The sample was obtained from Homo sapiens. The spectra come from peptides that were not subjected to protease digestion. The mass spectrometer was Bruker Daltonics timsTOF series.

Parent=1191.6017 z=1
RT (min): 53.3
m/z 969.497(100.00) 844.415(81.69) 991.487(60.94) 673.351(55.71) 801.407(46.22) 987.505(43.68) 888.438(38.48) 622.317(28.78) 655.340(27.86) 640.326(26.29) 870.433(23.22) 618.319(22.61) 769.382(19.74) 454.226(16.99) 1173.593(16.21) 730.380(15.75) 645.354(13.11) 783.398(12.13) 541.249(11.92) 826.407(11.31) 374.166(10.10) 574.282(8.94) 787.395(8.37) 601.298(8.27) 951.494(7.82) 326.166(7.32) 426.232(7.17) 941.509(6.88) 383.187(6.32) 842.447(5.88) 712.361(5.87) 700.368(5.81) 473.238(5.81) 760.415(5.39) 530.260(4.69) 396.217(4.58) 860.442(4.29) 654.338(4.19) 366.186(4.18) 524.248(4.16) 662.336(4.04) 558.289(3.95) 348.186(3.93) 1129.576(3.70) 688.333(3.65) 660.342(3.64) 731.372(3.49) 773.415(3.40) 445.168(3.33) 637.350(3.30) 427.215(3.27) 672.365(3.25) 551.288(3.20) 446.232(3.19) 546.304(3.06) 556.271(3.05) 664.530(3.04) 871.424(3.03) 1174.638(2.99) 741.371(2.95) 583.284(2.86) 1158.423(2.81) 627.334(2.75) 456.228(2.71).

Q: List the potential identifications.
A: TVFPEVGASVW (0.99)

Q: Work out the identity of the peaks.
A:
int PEV 326.166
b3 348.186
int FPE 374.166
int PEVG 383.187
int PEVGA 454.226
int VFPE 473.238
int PEVGAS 541.249
b5-H2O 556.271
b5 574.282
y6 618.319
a6 645.354
b6-H2O 655.340
b6 673.351
b7-H2O 712.361
a8 773.415
b8-H2O 783.398
b8 801.407
y8-H2O 826.407
y8 844.415
a9 860.442
b9-H2O 870.433
b9-H2O M+1 871.424
b9 888.438
b10-H2O 969.497
b10 987.505
y9 991.487
prec-H2O 1173.593

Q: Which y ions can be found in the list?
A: y6, y8 and y9.

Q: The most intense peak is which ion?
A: Peak at m/z 969.497, assigned b10-H2O: the first 10 residues (TVFPEVGASV), charge 1+ after loss of water.

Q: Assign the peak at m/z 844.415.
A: m/z 844.415 is identified as y8, representing the last 8 residues (PEVGASVW), charge 1+.

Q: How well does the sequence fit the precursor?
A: Compared with the calculated m/z (1191.6045), the error amounts to -2.3 ppm.